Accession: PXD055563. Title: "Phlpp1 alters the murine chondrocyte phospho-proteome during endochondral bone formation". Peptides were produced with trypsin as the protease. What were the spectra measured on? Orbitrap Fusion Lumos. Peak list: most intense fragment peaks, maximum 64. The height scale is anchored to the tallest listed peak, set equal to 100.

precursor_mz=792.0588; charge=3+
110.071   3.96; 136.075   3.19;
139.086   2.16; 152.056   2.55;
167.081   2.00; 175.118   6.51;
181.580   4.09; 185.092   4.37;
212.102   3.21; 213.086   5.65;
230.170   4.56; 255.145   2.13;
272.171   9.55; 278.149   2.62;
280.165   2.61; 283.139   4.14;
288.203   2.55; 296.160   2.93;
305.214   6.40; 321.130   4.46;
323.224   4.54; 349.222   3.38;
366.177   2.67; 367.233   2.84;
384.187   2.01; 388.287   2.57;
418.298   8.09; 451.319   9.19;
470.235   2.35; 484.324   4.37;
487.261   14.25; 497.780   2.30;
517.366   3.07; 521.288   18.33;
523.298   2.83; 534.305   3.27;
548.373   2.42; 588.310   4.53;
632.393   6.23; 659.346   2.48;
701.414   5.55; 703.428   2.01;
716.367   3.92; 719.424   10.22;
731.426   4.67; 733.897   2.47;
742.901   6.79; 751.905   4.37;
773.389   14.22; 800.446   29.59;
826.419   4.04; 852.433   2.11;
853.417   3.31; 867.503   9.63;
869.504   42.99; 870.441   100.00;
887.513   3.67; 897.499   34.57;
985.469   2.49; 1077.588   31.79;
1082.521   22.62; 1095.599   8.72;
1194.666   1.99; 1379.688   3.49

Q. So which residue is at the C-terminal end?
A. That is arginine (R).

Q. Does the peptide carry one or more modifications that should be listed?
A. Yes, it bears a TMTpro tag on the N-terminus and phosphorylation on S5.

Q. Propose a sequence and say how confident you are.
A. [+304.2071]-ESPLS[+79.9663]PPTVPDPGGATPGSAR
Match confidence: very strong, 99%

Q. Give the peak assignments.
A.
m/z 870.441: y10
m/z 897.499: b6-H3PO4
m/z 800.446: b5-H3PO4
m/z 1082.521: y12
m/z 521.288: b2
m/z 487.261: y5
m/z 773.389: y9
m/z 1095.599: b8-H3PO4
m/z 175.118: y1
m/z 305.214: cleaved tag
m/z 213.086: PD internal
m/z 731.426: b4
m/z 588.310: y6
m/z 185.092: SP internal
m/z 283.139: PGGA internal
m/z 716.367: y8
m/z 1379.688: y15
m/z 853.417: y10-NH3
m/z 212.102: PGG internal
m/z 296.160: PPT internal
m/z 278.149: PPT-H2O internal
m/z 985.469: y11
m/z 659.346: y7
m/z 470.235: y5-NH3
m/z 852.433: y10-H2O
m/z 384.187: PGGAT internal
m/z 703.428: a4
m/z 167.081: SP-H2O internal
m/z 1194.666: b9-H3PO4

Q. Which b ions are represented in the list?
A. b2 and b4.